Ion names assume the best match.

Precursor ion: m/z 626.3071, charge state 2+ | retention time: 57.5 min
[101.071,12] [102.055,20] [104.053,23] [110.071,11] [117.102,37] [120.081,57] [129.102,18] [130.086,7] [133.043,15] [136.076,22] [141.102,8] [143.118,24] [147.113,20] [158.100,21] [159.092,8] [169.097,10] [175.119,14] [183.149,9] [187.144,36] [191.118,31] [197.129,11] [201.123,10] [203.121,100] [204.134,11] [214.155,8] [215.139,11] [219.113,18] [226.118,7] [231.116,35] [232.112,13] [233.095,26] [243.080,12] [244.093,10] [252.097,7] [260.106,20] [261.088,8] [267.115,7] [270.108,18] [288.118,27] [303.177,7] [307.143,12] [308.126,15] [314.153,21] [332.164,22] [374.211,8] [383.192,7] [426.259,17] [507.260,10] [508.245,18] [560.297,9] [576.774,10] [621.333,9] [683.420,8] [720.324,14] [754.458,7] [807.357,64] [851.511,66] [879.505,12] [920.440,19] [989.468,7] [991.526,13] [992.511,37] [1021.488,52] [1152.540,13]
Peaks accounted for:
- y1+, 175.119
- y3+, 303.177
- y4+, 374.211
- y5+, 560.297
- y6+, 720.324
- y7+, 807.357
- y8+, 920.440
- y9+, 1021.488
- b2+, 231.116
- b3+, 332.164
- b3-H2O+, 314.153
- a2+, 203.121
- imm(M), 104.053
- imm(C(cam)), 133.043
- imm(W), 159.092
Possible peptides:
- MVTISC[Carbamidomethyl]WAGAR - firm, 99%
Modified residues: carbamidomethylation on C6
Molecular formula: C53H86N16O15S2
Calculated mass: 1250.5900 Da
Error: +7.7 ppm
Backbone bonds with an ion: 8 of 10
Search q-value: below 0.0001
From protein: Intercellular adhesion molecule 5 (Icam5, Q60625)
Residues: 339-349
Organism: Mus musculus
Residues the ladder does not order: M1-V2, G9-A10

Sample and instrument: Taxon: Mus musculus. Sample conditions: material: brain tryptic digest; dose: 100 ng peptide injected. Enzyme: trypsin. Spectra were acquired by HCD fragmentation; the instrument was Q Exactive.